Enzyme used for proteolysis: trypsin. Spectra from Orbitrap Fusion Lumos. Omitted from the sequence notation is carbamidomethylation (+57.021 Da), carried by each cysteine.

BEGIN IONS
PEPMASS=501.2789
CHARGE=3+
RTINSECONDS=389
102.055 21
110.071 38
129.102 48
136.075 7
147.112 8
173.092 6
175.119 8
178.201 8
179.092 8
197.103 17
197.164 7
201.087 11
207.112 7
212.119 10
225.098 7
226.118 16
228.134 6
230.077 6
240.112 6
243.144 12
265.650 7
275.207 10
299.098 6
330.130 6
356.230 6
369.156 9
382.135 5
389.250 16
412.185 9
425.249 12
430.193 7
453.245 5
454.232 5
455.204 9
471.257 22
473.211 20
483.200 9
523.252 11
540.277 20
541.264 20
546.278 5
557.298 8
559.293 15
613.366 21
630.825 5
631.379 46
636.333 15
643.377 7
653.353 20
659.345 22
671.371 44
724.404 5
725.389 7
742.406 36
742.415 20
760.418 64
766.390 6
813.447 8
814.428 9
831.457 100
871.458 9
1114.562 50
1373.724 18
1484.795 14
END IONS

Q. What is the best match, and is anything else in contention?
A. KLNDSIAEELNKK (0.99)

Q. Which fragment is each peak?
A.
102.055,imm(E)
129.102,y1-H2O
147.112,y1
173.092,internal AE-CO
201.087,internal AE
228.134,internal LN
230.077,internal ND
243.144,internal NK
275.207,y2
330.130,internal AEE
356.230,b3
389.250,y3
430.193,internal LNDS
453.245,b4-H2O
454.232,b4-NH3
471.257,b4
540.277,b5-H2O
541.264,b5-NH3
557.298,b10(2+)
613.366,y5-H2O
630.825,y11(2+)
631.379,y5
643.377,a6
653.353,b6-H2O
671.371,b6
724.404,b7-H2O
725.389,b7-NH3
742.406,b7
760.418,y6
813.447,y7-H2O
814.428,y7-NH3
831.457,y7
871.458,b8
1373.724,y12

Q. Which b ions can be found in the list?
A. b3, b4, b6, b7, b8 and b10.

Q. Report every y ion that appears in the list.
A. y1, y2, y3, y5, y6, y7, y11 and y12.